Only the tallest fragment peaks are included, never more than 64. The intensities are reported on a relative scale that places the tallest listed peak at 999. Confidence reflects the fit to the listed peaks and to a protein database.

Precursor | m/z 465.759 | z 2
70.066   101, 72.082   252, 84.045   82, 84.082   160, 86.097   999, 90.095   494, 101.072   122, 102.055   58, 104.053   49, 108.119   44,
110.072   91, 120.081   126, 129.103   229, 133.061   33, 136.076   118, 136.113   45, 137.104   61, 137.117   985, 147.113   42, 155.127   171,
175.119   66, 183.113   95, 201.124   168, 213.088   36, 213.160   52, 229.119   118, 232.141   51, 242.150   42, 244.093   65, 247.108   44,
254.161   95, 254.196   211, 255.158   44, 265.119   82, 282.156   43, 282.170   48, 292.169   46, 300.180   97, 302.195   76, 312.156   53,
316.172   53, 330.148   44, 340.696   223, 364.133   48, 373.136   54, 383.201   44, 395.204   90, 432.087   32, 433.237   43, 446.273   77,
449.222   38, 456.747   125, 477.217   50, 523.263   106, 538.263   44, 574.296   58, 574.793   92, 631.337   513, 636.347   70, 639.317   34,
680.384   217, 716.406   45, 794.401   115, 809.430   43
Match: K(+8.01)YPTMFK(+8.01)
Conf.: very strong, 99%
Chemical formula: C32[13C]12H67N5[15N]4O10S; Share of listed intensity explained: 32%; Bond coverage: 5 of 6; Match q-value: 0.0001; Protein match: Adenosylhomocysteinase-like 1 (AhcyL1, Q9VZX9); Position in protein: 231-237; Species: Drosophila melanogaster; Order not fixed by the main ion series: P3-T4
Explained peaks:
137.117  y1-H2O+
631.337  y5+
155.127  y1+
120.081  Imm-F
136.076  Imm-Y
794.401  y6+
70.066  Imm-P
300.180  b2+
302.195  y2+
316.172  y5++
477.217  internal-PTMF
104.053  Imm-M
282.170  b2-H2O+
330.148  internal-PTM
433.237  y3+

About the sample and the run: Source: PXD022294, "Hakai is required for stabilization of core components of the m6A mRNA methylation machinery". The sample was taken from Drosophila melanogaster. Sample conditions: strain: S2R+; material: cells; silac mix: Hakai knockdown (heavy) vs lacZ control knockdown (light), forward. Digest: trypsin. MS/MS on Q Exactive Plus, fragmentation by HCD.